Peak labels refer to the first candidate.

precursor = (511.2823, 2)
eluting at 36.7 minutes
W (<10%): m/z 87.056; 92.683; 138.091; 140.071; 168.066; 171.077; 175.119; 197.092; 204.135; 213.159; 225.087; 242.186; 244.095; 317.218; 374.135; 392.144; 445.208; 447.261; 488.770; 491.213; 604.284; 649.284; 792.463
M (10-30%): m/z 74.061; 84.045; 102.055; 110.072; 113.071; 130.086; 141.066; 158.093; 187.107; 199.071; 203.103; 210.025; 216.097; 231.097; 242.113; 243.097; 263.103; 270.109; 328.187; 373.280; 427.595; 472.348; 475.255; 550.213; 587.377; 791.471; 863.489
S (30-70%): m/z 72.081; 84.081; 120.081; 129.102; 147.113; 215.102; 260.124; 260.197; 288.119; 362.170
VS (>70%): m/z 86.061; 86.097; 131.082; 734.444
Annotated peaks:
m/z 147.11: y1
m/z 260.20: y2
m/z 373.28: y3
m/z 472.35: y4
m/z 587.38: y5
m/z 734.44: y6
m/z 863.49: y7
m/z 288.12: b2
m/z 550.21: b4
m/z 649.28: b5
m/z 129.10: y1-H2O
m/z 130.09: y1-NH3
m/z 242.19: y2-H2O
m/z 270.11: b2-H2O
m/z 131.08: a1
m/z 260.12: a2
m/z 187.11: internal DV-CO
m/z 213.16: internal VI
m/z 215.10: internal DV
m/z 263.10: internal FD
m/z 328.19: internal DVI
m/z 362.17: internal FDV
m/z 374.14: internal EFD-H2O
m/z 392.14: internal EFD
m/z 475.26: internal FDVI
m/z 491.21: internal EFDV
m/z 72.08: imm(V)
m/z 74.06: imm(T)
m/z 84.05: imm(E-H2O)
m/z 84.08: imm(K-NH3)
m/z 86.10: imm(L/I)
m/z 102.06: imm(E)
m/z 120.08: imm(F)
Sequence: (+57.02)-TEFDVILK
Estimated confidence: 85%
Modifications: carbamidomethylation on the N-terminus; Elemental formula: C47H76N10O15; Calculated mass: 1020.5492 Da; Error: +0.9 ppm; Intensity explained: 71%; Cleavages seen: 7 of 7; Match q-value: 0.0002; Observed mass: 1020.550 Da; Order not shown by the fragments: none

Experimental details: Sample conditions: method: data-dependent acquisition. Enzyme: trypsin. Fragmentation used: HCD.